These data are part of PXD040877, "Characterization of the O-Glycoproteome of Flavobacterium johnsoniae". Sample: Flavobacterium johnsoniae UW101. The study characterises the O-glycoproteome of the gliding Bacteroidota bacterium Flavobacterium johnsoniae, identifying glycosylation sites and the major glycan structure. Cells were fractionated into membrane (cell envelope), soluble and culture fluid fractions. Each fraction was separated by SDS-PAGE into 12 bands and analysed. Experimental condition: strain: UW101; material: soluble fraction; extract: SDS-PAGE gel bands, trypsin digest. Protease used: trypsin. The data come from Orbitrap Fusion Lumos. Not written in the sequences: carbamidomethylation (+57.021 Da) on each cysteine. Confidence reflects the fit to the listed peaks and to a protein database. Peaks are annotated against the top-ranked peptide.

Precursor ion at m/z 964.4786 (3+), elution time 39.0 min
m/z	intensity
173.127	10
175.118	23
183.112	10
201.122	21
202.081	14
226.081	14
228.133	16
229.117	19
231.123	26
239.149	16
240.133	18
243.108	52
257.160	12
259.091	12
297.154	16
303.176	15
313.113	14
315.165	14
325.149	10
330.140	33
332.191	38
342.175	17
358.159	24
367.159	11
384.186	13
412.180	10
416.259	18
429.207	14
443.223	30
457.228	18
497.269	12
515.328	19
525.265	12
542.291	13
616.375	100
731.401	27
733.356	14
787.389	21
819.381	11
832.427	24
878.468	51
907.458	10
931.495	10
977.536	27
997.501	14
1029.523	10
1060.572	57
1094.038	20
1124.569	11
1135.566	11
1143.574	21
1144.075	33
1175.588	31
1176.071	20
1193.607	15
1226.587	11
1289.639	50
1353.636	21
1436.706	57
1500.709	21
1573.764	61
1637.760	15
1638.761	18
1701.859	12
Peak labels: 175.118 y1+ | 303.176 y2+ | 416.259 y3+ | 515.328 y4+ | 616.375 y5+ | 731.401 y6+ | 878.468 y7+ | 977.536 y8+ | 1124.569 y9+ | 1353.636 y11+ | 1500.709 y12+ | 1637.760 y13+ | 819.381 y13++ | 201.122 b2+ | 315.165 b3+ | 443.223 b4+ | 542.291 b5+ | 1060.572 y9-CH4SO+ | 1289.639 y11-CH4SO+ | 1436.706 y12-CH4SO+ | 1573.764 y13-CH4SO+ | 787.389 y13-CH4SO++ | 1701.859 y14-CH4SO+ | 183.112 b2-H2O+ | 297.154 b3-H2O+ | 525.265 b5-NH3+ | 173.127 a2+ | 330.140 internal-SNQ | 342.175 internal-NQV | 358.159 internal-VEE | 429.207 internal-SNQV | 457.228 internal-VVEE | 1638.761 y13+ 13C
Rank 1: LSNQVVEEVQKHFNDM(+15.99)VFDTVIQR (0.99)
Modifications: oxidation on M16; Calculated mass: 2890.4283 Da; Share of listed intensity explained: 61%; Cleavages seen: 16 of 23; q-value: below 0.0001; Organism: Flavobacterium johnsoniae; Precursor neutral mass: 2890.414 Da; Residues whose order the peaks leave open: L1-S2, V6-K11, N14-D15